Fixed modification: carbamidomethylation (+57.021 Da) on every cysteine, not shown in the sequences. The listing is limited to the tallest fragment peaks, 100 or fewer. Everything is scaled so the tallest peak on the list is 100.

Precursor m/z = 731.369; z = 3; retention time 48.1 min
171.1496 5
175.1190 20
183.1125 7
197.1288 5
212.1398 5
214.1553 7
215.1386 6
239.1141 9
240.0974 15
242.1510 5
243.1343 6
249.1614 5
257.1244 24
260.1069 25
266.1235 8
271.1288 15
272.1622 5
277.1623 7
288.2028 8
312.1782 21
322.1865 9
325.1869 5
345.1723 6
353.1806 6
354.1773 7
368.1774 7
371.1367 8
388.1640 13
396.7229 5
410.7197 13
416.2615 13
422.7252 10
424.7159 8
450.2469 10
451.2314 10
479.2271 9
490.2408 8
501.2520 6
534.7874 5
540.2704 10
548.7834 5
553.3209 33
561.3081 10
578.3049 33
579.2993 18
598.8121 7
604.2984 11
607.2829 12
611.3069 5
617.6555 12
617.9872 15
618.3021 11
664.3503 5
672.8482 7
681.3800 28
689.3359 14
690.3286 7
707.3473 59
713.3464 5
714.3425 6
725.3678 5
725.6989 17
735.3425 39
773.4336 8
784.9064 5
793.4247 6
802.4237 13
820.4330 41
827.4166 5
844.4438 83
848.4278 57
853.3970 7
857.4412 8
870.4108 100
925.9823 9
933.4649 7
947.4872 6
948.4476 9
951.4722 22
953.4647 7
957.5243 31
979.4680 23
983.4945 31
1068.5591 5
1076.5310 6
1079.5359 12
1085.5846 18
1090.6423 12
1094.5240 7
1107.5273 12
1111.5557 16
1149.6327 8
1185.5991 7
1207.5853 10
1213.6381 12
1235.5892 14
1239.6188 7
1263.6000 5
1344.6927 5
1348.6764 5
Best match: [Formyl]-ELAHQQIMQQIYQHQLR (medium, 75%); or other (very low, 25%)
Explained peaks: y1 175.1190, int. QI-CO 214.1553, int. QI 242.1510, a2 243.1343, int. QQ 257.1244, int. MQ 260.1069, int. HQ 266.1235, b2 271.1288, y4 2+ 277.1623, y2 288.2028, int. LAH 322.1865, b6 2+ 368.1774, int. MQQ 388.1640, y3 416.2615, y6 2+ 422.7252, b7 2+ 424.7159, int. LAHQ 450.2469, a4 451.2314, b4 479.2271, b8 2+ 490.2408, int. QQIM 501.2520, y8-NH3 2+ 534.7874, y4 553.3209, y9-NH3 2+ 598.8121, b5 607.2829, y14 3+ 617.6555, y14 3+ isotope 617.9872, b10 2+ 618.3021, y5-NH3 664.3503, y10 2+ 672.8482, y5 681.3800, a6 707.3473, precursor-H2O 3+ 725.3678, precursor-NH3 3+ 725.6989, b6 735.3425, y12-NH3 2+ 784.9064, y12 2+ 793.4247, a7 820.4330, y6-NH3 827.4166, y6 844.4438, b7 848.4278, y13 2+ 857.4412, y14 2+ 925.9823, a8 951.4722, y7 957.5243, b8 979.4680, y8-NH3 1068.5591, a9 1079.5359, y8 1085.5846, b9 1107.5273, a10 1207.5853, y9 1213.6381, b10 1235.5892, y10 1344.6927, b11 1348.6764

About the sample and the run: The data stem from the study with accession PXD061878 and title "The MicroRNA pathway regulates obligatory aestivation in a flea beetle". The sample was taken from Psylliodes chrysocephalus. Whole bodies of four females pooled, urea/thiourea extraction, chloroform/methanol precipitation, trypsin digestion in RapiGest, C18 StageTip cleanup; nano-LC reversed phase on Q Exactive HF, data-dependent top-10 HCD, label-free quantification in MaxQuant. The sample: material: whole body, adult females (pool of 4). Proteolysis was carried out with trypsin. Note that fragmentation was by HCD.